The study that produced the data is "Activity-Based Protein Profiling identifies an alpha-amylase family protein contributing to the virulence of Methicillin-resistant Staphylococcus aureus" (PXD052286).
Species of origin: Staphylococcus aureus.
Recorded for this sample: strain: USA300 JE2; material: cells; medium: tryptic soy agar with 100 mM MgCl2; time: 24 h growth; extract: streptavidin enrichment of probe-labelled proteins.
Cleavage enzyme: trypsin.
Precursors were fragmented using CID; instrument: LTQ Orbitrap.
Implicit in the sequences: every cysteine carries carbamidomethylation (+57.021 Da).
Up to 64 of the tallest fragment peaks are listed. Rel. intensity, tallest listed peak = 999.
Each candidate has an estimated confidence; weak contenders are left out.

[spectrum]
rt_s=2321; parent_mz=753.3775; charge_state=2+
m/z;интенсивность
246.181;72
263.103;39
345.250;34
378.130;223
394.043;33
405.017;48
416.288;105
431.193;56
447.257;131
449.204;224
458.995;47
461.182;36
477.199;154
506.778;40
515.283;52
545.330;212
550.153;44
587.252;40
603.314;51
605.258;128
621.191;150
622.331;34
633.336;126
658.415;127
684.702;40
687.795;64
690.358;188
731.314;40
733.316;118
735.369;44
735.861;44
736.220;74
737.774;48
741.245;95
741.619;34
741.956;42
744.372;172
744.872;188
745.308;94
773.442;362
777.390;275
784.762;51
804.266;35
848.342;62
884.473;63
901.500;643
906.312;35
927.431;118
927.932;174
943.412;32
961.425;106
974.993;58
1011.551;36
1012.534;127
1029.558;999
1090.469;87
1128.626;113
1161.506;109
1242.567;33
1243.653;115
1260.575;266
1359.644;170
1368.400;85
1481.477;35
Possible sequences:
1. FDDVQQDIEAVVK [near certain]
Modifications: none | Elemental formula: C66H104N16O24 | Monoisotopic mass: 1504.7409 Da | Error: -0.3 ppm | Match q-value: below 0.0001 | Order taken from the database: F1-D2
Matched peaks:
- y(9), 1029.558
- y(8), 901.500
- y(7), 773.442
- b(11), 1260.575
- a(4), 449.204
- b(3), 378.130
- y(5), 545.330
- prec-NH3++, 744.872
- prec-H2O++, 744.372
- b(12), 1359.644
- b(4), 477.199
- b(5), 605.258
- y(6), 658.415
- y(9)-NH3, 1012.534
- b(6), 733.316
- y(11), 1243.653
- y(10), 1128.626
- b(10), 1161.506
- b(8), 961.425
- y(4), 416.288
- b(9), 1090.469
- y(2), 246.181
- y(8)-NH3, 884.473
- b(7), 848.342
- y(9)++, 515.283
- b(5)-H2O, 587.252
- b(2), 263.103
- y(9)-H2O, 1011.551
- y(11)++, 622.331
- y(3), 345.250
- b(11)-H2O, 1242.567
- b(8)-H2O, 943.412